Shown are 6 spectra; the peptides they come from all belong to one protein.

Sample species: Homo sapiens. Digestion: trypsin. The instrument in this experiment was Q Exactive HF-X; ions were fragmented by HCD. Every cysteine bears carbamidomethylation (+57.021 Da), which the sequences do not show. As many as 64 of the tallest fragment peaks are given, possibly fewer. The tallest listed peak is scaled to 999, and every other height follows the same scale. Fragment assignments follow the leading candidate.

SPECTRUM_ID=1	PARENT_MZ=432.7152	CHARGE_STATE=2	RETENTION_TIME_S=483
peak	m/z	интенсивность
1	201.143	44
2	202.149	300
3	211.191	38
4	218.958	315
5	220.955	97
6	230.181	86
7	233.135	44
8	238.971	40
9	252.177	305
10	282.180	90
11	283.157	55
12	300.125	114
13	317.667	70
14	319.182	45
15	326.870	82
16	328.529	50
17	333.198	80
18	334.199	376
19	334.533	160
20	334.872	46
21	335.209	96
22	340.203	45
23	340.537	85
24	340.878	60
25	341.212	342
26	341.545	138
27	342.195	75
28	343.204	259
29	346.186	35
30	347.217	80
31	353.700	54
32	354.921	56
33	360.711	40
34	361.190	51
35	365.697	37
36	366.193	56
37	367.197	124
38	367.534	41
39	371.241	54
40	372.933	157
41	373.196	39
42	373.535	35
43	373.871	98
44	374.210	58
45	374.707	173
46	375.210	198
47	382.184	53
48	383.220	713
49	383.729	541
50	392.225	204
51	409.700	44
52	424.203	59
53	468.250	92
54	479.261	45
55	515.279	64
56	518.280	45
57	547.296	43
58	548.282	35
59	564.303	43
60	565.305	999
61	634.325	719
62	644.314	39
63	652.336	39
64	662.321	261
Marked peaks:
| m/z | ion |
|---|---|
| 252.177 | y2 |
| 468.250 | y4 |
| 565.305 | y5 |
| 283.157 | y5²⁺ |
| 300.125 | b2 |
| 547.296 | y5-H2O |
| 548.282 | y5-NH3 |
| 634.325 | y6-H3PO4 |
| 317.667 | y6-H3PO4²⁺ |
| 202.149 | b2-H3PO4 |
| 515.279 | b5-H3PO4 |
| 383.729 | precursor-H3PO4²⁺ |
| 424.203 | precursor-NH3²⁺ |
Peptide: K[Label:2H(4)]S[Phospho]PSEAR[Label:13C(6)] 98%

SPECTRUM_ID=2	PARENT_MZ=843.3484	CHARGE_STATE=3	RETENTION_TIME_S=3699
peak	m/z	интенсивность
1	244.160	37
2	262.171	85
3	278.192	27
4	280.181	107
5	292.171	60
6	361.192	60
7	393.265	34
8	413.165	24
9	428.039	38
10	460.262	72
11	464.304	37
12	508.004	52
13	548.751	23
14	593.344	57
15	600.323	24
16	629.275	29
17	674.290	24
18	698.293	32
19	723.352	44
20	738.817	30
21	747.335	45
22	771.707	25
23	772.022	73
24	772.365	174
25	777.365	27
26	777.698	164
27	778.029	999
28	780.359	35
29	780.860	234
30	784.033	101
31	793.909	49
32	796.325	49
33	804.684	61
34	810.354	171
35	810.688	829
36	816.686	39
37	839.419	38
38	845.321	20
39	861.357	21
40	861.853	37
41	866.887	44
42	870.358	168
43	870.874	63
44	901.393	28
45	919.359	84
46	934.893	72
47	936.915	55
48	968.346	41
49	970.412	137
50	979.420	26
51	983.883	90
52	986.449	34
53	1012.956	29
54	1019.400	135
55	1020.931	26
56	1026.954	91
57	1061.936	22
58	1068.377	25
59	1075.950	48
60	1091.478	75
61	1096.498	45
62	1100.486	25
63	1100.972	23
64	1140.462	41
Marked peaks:
| m/z | ion |
|---|---|
| 280.181 | y2 |
| 393.265 | y3 |
| 464.304 | y4 |
| 593.344 | y5 |
| 839.419 | y7 |
| 723.352 | y12²⁺ |
| 780.860 | y13²⁺ |
| 866.887 | y15²⁺ |
| 292.171 | b2 |
| 629.275 | b5 |
| 845.321 | b14²⁺ |
| 968.346 | b16²⁺ |
| 1068.377 | b18²⁺ |
| 262.171 | y2-H2O |
| 901.393 | y16-H3PO4²⁺ |
| 936.915 | y17-H3PO4²⁺ |
| 986.449 | y18-H3PO4²⁺ |
| 361.192 | b3-H3PO4 |
| 460.262 | b4-H3PO4 |
| 698.293 | b6-H3PO4 |
| 870.358 | b8-H3PO4 |
| 674.290 | b12-H3PO4²⁺ |
| 738.817 | b13-H3PO4²⁺ |
| 796.325 | b14-H3PO4²⁺ |
| 861.853 | b15-H3PO4²⁺ |
| 919.359 | b16-H3PO4²⁺ |
| 983.883 | b17-H3PO4²⁺ |
| 1019.400 | b18-H3PO4²⁺ |
| 1075.950 | b19-H3PO4²⁺ |
| 1140.462 | b20-H3PO4²⁺ |
| 810.688 | precursor-H3PO4³⁺ |
Peptide: R[Label:13C(6)]ES[Phospho]VAS[Phospho]GDDR[Label:13C(6)]AEEDMDEAIEK[Label:2H(4)] 99%

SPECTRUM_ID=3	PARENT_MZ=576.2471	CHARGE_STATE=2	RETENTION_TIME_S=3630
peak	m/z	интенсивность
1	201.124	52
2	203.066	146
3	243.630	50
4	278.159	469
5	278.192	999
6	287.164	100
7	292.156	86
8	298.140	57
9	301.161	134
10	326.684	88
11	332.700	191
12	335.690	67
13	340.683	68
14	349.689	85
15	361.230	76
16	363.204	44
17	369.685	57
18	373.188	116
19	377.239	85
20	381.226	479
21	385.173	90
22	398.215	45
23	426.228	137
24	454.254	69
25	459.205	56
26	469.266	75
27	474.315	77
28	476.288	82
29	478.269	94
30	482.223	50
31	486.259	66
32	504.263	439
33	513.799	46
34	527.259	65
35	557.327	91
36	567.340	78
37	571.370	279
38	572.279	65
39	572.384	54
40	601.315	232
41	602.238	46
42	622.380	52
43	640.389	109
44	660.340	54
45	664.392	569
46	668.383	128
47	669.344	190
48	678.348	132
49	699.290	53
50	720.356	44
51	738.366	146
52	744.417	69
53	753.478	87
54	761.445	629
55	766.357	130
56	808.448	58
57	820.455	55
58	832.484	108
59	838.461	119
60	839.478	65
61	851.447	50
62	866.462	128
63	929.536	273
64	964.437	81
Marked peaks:
| m/z | ion |
|---|---|
| 278.192 | y2 |
| 459.205 | y3 |
| 669.344 | y5 |
| 203.066 | b2 |
| 361.230 | y3-H3PO4 |
| 474.315 | y4-H3PO4 |
| 571.370 | y5-H3PO4 |
| 738.366 | y6-H3PO4 |
| 369.685 | y6-H3PO4²⁺ |
| 851.447 | y7-H3PO4 |
| 426.228 | y7-H3PO4²⁺ |
| 298.140 | b3-H2O |
| 385.173 | b4-H3PO4 |
| 482.223 | b5-H3PO4 |
| 527.259 | precursor-H3PO4²⁺ |
Peptide: SDIS[Phospho]PLT[Phospho]PR[Label:13C(6)] 99%

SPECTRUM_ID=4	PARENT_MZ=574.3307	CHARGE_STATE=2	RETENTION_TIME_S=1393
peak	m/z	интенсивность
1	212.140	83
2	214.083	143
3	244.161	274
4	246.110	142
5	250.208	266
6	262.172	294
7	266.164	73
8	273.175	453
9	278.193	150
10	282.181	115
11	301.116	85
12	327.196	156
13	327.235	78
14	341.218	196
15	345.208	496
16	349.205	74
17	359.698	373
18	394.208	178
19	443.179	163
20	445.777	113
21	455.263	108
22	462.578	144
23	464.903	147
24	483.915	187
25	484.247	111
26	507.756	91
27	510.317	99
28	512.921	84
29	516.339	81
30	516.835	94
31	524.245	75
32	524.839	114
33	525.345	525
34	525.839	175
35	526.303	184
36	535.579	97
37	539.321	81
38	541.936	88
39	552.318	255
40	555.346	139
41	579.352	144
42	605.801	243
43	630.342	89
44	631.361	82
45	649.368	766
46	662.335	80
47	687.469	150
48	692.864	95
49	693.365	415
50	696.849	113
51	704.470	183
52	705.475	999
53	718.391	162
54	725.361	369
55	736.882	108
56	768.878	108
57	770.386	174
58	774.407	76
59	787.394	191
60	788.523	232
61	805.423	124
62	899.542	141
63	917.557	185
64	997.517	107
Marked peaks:
| m/z | ion |
|---|---|
| 250.208 | y2 |
| 705.475 | y6 |
| 262.172 | b2 |
| 443.179 | b3 |
| 997.517 | b8 |
| 687.469 | y6-H2O |
| 788.523 | y7-H3PO4 |
| 917.557 | y8-H3PO4 |
| 244.161 | b2-H2O |
| 345.208 | b3-H3PO4 |
| 539.321 | b5-H3PO4 |
| 899.542 | b8-H3PO4 |
| 525.345 | precursor-H3PO4²⁺ |
| 327.235 | internal PPK[Label:2H(4)] |
| 555.346 | internal PPK[Label:2H(4)]EV |
Peptide: K[Label:2H(4)]ET[Phospho]PPK[Label:2H(4)]EVK[Label:2H(4)] 99%

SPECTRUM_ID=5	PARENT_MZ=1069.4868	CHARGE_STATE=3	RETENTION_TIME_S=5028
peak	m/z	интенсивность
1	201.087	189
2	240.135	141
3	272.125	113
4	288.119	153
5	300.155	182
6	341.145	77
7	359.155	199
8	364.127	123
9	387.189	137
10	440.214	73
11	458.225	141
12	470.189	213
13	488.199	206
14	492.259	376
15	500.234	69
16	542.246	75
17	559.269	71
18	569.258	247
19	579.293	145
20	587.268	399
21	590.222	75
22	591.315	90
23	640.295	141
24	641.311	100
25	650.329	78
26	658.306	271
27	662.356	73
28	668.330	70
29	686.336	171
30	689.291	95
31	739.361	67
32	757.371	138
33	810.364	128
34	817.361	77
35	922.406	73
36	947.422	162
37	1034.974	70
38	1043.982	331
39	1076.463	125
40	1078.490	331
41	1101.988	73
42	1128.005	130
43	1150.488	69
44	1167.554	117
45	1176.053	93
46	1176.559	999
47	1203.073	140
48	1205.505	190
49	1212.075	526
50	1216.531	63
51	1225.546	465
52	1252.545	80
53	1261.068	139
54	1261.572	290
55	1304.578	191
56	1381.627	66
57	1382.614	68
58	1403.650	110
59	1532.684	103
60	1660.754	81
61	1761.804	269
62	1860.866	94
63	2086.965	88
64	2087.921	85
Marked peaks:
| m/z | ion |
|---|---|
| 492.259 | y4 |
| 579.293 | y5 |
| 650.329 | y6 |
| 810.364 | y7 |
| 947.422 | y8 |
| 1076.463 | y9 |
| 1205.505 | y10 |
| 1304.578 | y11 |
| 1403.650 | y12 |
| 1532.684 | y13 |
| 1660.754 | y14 |
| 1761.804 | y15 |
| 1860.866 | y16 |
| 2086.965 | y18 |
| 1043.982 | y18²⁺ |
| 1225.546 | y21²⁺ |
| 1261.068 | y22²⁺ |
| 387.189 | b4 |
| 458.225 | b5 |
| 587.268 | b6 |
| 686.336 | b7 |
| 757.371 | b8 |
| 1034.974 | y18-H2O²⁺ |
| 1078.490 | y19-H3PO4²⁺ |
| 1176.559 | y21-H3PO4²⁺ |
| 1216.531 | y21-H2O²⁺ |
| 1212.075 | y22-H3PO4²⁺ |
| 1252.545 | y22-NH3²⁺ |
| 240.135 | b3-H2O |
| 440.214 | b5-H2O |
| 569.258 | b6-H2O |
| 668.330 | b7-H2O |
| 739.361 | b8-H2O |
| 559.269 | a6 |
| 201.087 | internal AE |
| 272.125 | internal AEA |
| 288.119 | internal SAE |
| 300.155 | internal AEV |
| 341.145 | internal TQE-H2O |
| 359.155 | internal TQE |
| 364.127 | internal PVS[Phospho] |
| 590.222 | internal PVS[Phospho]PE |
| 689.291 | internal PVS[Phospho]PEV |
| 1261.572 | y22²⁺+i |
Peptide: VSAEAEVAPVS[Phospho]PEVTQEVVEEHCASPEDK[Label:2H(4)] 99%

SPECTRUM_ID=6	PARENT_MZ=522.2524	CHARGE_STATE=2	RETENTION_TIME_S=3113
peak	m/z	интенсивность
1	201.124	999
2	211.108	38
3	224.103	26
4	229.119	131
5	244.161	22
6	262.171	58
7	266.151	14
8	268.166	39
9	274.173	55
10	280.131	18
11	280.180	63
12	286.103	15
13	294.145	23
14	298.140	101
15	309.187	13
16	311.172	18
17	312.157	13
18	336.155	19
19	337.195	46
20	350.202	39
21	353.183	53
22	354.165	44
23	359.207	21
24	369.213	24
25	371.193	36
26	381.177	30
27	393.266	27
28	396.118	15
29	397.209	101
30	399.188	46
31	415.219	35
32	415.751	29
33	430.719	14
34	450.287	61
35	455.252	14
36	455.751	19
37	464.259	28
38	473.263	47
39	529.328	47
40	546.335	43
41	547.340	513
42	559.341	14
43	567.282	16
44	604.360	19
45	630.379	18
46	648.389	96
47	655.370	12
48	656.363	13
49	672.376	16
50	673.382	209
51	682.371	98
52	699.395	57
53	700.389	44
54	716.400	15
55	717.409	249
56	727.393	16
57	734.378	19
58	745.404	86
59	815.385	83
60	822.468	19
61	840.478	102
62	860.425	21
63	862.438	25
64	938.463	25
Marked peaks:
| m/z | ion |
|---|---|
| 280.180 | y2 |
| 393.266 | y3 |
| 450.287 | y4 |
| 547.340 | y5 |
| 274.173 | y5²⁺ |
| 648.389 | y6 |
| 815.385 | y7 |
| 229.119 | b2 |
| 396.118 | b3 |
| 262.171 | y2-H2O |
| 529.328 | y5-H2O |
| 630.379 | y6-H2O |
| 717.409 | y7-H3PO4 |
| 359.207 | y7-H3PO4²⁺ |
| 415.751 | y8-H3PO4²⁺ |
| 211.108 | b2-H2O |
| 298.140 | b3-H3PO4 |
| 399.188 | b4-H3PO4 |
| 201.124 | a2 |
| 473.263 | precursor-H3PO4²⁺ |
| 268.166 | internal PGL |
| 369.213 | internal TPGL |
| 397.209 | internal PGLE |
Peptide: DLS[Phospho]TPGLEK[Label:2H(4)] 99%

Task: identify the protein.
Microtubule-associated protein 1B (MAP1B, P46821).